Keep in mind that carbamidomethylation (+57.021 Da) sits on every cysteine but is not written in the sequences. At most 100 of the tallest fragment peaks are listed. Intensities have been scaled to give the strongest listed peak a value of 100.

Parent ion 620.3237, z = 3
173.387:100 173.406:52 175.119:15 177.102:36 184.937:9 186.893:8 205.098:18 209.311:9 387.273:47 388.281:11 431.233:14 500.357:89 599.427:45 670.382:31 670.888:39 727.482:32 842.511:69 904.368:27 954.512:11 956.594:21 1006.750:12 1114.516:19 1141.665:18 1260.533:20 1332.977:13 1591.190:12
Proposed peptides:
- GFEGEPTN[Deamidated]AIDQVILVR [very high, 98%]
Calculated monoisotopic mass: 1857.9472 Da | Matched intensity: 63% | Backbone bonds with an ion: 10 of 16 | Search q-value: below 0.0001 | From protein: Cytochrome bc1 complex Rieske iron-sulfur subunit (aioB, A0A0D8FXA0) | Position in protein: 180-196 | Protein's organism: Ferrimicrobium acidiphilum | Precursor neutral mass: 1857.949 Da
Fragment matches: y4 = 500.357, y7 = 842.511, y3 = 387.273, y5 = 599.427, y12^2 isotope = 670.888, a2 = 177.102, y6 = 727.482, y12^2 = 670.382, b9 = 904.368, b12 = 1260.533, y10 = 1141.665, b2 = 205.098, y1 = 175.119

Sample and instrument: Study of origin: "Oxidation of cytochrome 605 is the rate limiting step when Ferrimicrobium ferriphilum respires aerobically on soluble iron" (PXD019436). The sample originates from Ferrimicrobium acidiphilum DSM 19497. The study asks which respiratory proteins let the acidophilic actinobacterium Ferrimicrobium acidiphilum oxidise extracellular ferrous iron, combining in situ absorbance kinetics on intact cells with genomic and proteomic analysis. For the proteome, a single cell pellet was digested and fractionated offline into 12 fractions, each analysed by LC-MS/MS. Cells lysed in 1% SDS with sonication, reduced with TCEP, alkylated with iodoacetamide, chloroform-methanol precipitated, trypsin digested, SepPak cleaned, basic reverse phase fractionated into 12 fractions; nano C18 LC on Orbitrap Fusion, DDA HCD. Experimental condition: run type: fraction series; strain: DSM 19497; material: cells; fraction: basic reverse phase fraction 08. For digestion, trypsin was used. Tandem mass spectra were obtained on Orbitrap Fusion by means of HCD fragmentation.